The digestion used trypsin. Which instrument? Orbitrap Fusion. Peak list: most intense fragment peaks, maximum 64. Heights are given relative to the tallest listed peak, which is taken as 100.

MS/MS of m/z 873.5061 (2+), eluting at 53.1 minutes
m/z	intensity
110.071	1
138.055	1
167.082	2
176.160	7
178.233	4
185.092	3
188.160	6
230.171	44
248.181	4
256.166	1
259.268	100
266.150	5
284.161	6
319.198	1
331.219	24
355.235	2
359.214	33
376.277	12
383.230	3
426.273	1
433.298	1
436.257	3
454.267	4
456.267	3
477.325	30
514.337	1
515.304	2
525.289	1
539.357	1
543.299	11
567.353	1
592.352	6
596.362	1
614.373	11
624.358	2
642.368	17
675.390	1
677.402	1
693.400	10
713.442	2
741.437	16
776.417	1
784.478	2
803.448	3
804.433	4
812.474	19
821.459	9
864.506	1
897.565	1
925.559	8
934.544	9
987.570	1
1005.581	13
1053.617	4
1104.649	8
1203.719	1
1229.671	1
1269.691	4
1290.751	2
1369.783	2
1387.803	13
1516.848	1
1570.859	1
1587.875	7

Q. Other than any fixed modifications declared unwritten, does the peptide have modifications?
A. The answer is yes: a TMT 6/10/11-plex tag on the N-terminus and a TMT 6/10/11-plex tag on K12.

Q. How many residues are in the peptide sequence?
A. Its length is 12 residues.

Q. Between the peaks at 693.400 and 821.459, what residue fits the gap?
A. That is a gap of 128.059, so it matches glutamine (Q) (residue mass 128.059).

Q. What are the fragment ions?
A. y1 (376.277) | y2 (477.325) | y3 (592.352) | y4 (693.400) | y5 (821.459) | y6 (934.544) | y7 (1005.581) | y8 (1104.649) | y9 (1203.719) | y10 (1290.751) | y11 (1387.803) | b1 (359.214) | b2 (456.267) | b3 (543.299) | b4 (642.368) | b5 (741.437) | b6 (812.474) | b7 (925.559) | b8 (1053.617) | b10 (1269.691) | y4-H2O (675.390) | y5-H2O (803.448) | y5-NH3 (804.433) | y7-H2O (987.570) | y11-H2O (1369.783) | b3-H2O (525.289) | b4-H2O (624.358) | a1 (331.219) | a3 (515.304) | a4 (614.373) | a5 (713.442) | a6 (784.478) | a7 (897.565) | parent-H2O(2+) (864.506) | internal-PS-H2O (167.082) | internal-PS (185.092) | internal-PSV-H2O (266.150) | internal-PSV (284.161) | internal-PSVV (383.230) | internal-PSVVA (454.267) | internal-PSVVAL (567.353) | intact tag (230.171)

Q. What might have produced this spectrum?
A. (tmt)-EPSVVALQTDTK(tmt)
Conf.: 0.99

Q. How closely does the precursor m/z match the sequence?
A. The error is 0.0 ppm, given a calculated m/z of 873.5061.